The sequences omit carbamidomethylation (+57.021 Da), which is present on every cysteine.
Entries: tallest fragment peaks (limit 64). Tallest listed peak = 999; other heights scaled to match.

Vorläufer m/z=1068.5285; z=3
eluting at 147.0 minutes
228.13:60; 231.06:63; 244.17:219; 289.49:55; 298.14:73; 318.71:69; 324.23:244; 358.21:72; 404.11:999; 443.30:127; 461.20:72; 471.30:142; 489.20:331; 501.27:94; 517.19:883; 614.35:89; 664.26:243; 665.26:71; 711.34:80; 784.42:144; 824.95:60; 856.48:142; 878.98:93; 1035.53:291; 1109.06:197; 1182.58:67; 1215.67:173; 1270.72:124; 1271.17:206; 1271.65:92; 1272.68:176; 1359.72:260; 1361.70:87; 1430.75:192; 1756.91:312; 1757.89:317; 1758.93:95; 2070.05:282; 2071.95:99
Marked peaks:
231.06	int. DD
244.17	y2
324.23	int. PII
358.21	int. LFP
404.11	b3
461.20	int. FPSE
471.30	int. LFPI
489.20	a4
501.27	y4
517.19	b4
614.35	y5
664.26	b5
856.48	y7
878.98	y16 2+
1035.53	y19 2+
1109.06	y20 2+
1215.67	y10
1272.68	y11
1359.72	y12
1430.75	y13
1756.91	y16
2070.05	y19
Candidates:
#1 (ac)-MDDLFPIIFPSEPTQASGPYVEIIEQPK (prob. 0.99)
Modified residues: acetylation on the N-terminus | Precursor mass error: -4.6 ppm | Explained intensity: 75% | Organism: Cricetulus griseus | Order taken from the database: M1-D3, P6-I8, P10-E12, P13-Q15, P19-V21, E22-I23, E25-Q26, P27-K28

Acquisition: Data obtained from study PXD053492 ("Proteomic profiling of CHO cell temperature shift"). Biological source: Cricetulus griseus. Sample conditions: strain: CHO-K1 (monoclonal antibody producing); material: cells; medium: SFM-II; treatment: temperature shift to 31 °C. Digestion enzyme: trypsin. Fragmentation was carried out by HCD, with Orbitrap Eclipse as the instrument.